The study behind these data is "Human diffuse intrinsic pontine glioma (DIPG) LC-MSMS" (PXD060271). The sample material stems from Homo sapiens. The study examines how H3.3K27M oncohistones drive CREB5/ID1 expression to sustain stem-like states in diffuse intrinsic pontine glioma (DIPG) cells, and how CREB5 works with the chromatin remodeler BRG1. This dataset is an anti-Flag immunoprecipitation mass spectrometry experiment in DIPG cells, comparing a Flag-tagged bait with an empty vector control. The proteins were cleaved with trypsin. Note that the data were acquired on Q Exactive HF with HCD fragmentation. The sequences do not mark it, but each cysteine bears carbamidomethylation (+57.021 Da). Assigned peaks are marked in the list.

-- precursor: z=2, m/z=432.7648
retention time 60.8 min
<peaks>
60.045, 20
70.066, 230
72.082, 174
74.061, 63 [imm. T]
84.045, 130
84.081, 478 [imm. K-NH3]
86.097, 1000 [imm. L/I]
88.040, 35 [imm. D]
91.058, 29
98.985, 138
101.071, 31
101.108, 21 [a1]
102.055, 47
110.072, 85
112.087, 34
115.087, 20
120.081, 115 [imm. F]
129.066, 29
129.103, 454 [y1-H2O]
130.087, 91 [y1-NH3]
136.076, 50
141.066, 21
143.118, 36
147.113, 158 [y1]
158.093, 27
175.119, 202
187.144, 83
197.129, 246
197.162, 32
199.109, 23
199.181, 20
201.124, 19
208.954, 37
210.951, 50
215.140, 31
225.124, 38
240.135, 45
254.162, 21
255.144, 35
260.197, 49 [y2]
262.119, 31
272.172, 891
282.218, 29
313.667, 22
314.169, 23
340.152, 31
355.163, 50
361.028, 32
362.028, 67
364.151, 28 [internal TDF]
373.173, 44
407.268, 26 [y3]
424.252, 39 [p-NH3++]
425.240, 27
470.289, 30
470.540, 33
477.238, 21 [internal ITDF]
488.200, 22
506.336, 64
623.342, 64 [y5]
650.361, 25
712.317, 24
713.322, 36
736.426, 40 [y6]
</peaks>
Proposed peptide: KITDFIK
Conf.: 0.75
Alternative assignments: anything else - 0.25
Precursor neutral mass: 863.515 Da